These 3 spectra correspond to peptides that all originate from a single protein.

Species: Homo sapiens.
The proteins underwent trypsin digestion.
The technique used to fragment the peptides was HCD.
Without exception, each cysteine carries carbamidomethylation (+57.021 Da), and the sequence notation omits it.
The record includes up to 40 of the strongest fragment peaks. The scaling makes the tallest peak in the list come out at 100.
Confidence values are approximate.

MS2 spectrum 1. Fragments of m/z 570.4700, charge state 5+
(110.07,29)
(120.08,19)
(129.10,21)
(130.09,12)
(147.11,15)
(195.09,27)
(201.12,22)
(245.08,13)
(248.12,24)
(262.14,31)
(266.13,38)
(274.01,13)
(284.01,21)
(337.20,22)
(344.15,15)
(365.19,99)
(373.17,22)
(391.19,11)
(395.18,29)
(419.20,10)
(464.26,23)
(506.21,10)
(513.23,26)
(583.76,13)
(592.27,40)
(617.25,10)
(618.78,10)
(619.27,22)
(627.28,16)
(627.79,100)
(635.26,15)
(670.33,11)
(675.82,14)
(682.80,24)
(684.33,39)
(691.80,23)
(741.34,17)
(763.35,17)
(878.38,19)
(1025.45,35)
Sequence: HGAVVNESHHDALVEDIFDKEDEDK (confident)
Ion assignments:
ion	m/z
immonium H	110.07
immonium F	120.08
y1-18	129.10
y1-17	130.09
y1	147.11
b2	195.09
int. ED	245.08
b3-18	248.12
y2	262.14
b3	266.13
a4	337.20
int. VED	344.15
b4	365.19
y3-18	373.17
y3	391.19
b11^3	395.18
b5	464.26
y4	506.21
y8^2	513.23
b11-17^2	583.76
b11^2	592.27
y5-18	617.25
b12-18^2	618.78
b12-17^2	619.27
y10^2	627.28
b12^2	627.79
y5	635.26
b13-17^2	675.82
y11-18^2	682.80
b13^2	684.33
y11^2	691.80
y12^2	741.34
y6	763.35
y7	878.38
y8	1025.45

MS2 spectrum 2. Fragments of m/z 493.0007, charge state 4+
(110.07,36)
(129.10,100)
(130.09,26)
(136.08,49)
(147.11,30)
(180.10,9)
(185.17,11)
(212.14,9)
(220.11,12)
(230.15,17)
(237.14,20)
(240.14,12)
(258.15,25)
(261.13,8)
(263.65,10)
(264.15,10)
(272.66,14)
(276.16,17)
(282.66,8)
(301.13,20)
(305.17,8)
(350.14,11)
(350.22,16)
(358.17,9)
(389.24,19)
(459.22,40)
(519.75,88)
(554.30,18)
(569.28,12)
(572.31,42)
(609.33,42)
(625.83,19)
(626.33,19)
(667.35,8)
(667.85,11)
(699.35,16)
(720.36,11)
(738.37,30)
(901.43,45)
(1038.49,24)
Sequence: TKGGDLM[Oxidation]LVHYEGYLEK (confident)
Ion assignments:
ion	m/z
immonium H	110.07
y1-18	129.10
y1-17	130.09
immonium Y	136.08
y1	147.11
b2-18	212.14
b2	230.15
int. VH	237.14
y2-18	258.15
int. LM[Oxidation]	261.13
y2	276.16
int. HY	301.13
int. YEG	350.14
int. LVH	350.22
int. KGGD	358.17
y3	389.24
b5	459.22
y8^2	519.75
b6-18	554.30
y9^2	569.28
b6	572.31
y5	609.33
y10^2	625.83
y10^2 13C	626.33
y11-64^2	667.35
y11-64^2 13C	667.85
y11^2	699.35
y6-18	720.36
y6	738.37
y7	901.43
y8	1038.49

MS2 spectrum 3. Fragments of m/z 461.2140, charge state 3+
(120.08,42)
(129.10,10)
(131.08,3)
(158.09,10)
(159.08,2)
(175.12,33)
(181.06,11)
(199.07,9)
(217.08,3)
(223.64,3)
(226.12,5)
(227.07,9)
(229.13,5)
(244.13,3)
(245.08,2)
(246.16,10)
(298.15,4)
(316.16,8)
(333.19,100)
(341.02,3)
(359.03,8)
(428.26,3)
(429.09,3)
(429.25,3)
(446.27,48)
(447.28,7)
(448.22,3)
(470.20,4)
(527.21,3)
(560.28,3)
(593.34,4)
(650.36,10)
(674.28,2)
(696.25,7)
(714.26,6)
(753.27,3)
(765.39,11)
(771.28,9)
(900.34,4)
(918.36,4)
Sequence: EDEDKDGFISAR (confident)
Ion assignments:
ion	m/z
immonium F	120.08
int. SA-28	131.08
y1-17	158.09
int. SA	159.08
y1	175.12
a2	217.08
y4^2	223.64
b2-18	227.07
y2-17	229.13
int. DK	244.13
b2	245.08
y2	246.16
y3-17	316.16
y3	333.19
y4-18	428.26
y4-17	429.25
y4	446.27
int. KDGF	448.22
y10-18^2	560.28
y5	593.34
y6	650.36
b6-18	714.26
y7	765.39
b7-18	771.28
b8-18	918.36

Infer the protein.
Peptidyl-prolyl cis-trans isomerase FKBP14 (FKBP14, Q9NWM8).

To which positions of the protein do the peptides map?
TKGGDLMLVHYEGYLEK (42-58), HGAVVNESHHDALVEDIFDKEDEDK (171-195), EDEDKDGFISAR (191-202).

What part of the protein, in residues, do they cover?
Covered: 49 of 211 residues = 23%.